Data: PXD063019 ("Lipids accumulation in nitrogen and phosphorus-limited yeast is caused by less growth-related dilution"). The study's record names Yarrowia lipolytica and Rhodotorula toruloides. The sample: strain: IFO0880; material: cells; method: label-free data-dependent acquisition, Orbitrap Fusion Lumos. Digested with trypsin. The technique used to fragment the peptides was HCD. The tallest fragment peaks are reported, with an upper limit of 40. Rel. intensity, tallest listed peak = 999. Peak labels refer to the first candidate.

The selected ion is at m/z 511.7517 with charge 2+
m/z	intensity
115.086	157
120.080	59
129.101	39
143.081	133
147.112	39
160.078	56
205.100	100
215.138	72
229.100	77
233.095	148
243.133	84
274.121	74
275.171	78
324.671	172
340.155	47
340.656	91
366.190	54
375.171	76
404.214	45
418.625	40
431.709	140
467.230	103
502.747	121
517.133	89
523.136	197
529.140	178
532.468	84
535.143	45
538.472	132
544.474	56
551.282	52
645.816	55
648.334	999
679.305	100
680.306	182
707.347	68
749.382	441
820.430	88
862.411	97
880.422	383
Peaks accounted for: 147.11: y1 +K, 275.17: y3 +GA, 404.21: y4 +E, 551.28: y5 +F, 648.33: y6 +P, 324.67: y6++, 749.38: y7 +T, 880.42: y8 +M, 143.08: b2 +AA, 274.12: b3 +M, 375.17: b4 +T, 129.10: y1-H2O, 366.19: y7-H2O++, 862.41: y8-H2O, 431.71: y8-H2O++, 467.23: y9-H2O++, 115.09: a2, 502.75: precursor-H2O++, 205.10: internal-MT-CO, 233.10: internal-MT, 120.08: imm. F
Matches:
1. AAMTPFEGAK | 0.99
Mods: none
Formula: C45H71N11O14S
Theoretical neutral mass: 1021.4903 Da
Intensity explained: 67%
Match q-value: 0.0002
Precursor neutral mass: 1021.489 Da
Order not fixed by the main ion series: G8-A9